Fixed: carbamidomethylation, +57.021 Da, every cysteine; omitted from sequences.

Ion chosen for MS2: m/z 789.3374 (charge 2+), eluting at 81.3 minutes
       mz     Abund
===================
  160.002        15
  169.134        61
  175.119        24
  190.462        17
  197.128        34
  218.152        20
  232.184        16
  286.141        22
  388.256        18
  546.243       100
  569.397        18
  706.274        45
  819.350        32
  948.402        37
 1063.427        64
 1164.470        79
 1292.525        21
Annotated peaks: 175.12 y1 +R, 546.24 y4 +PCN, 706.27 y5 +C, 819.35 y6 +L, 948.40 y7 +E, 1063.43 y8 +D, 1164.47 y9 +T, 1292.53 y10 +Q, 286.14 b3 +DGL
Putative peptide: DGLQTDELCPCNR (very high, 99%)
Mods: only the fixed ones | Formula: C61H100N20O25S2 | Theoretical neutral mass: 1576.6610 Da | Precursor mass error: -0.5 ppm | Intensity explained: 68% | Bonds covered: 8 of 12 | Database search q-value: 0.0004 | Species: Cupriavidus metallidurans | Cleavage: one end was not made by the enzyme | Order not shown by the fragments: D1-L3, P10-N12

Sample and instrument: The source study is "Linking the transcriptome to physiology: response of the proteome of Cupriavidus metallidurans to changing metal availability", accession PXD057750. The material is from Cupriavidus metallidurans CH34. Recorded for this sample: medium: Tris-buffered mineral salt medium with sodium gluconate. Digestion of the proteins employed trypsin. The instrument was Orbitrap Exploris 480, and the fragmentation method was HCD.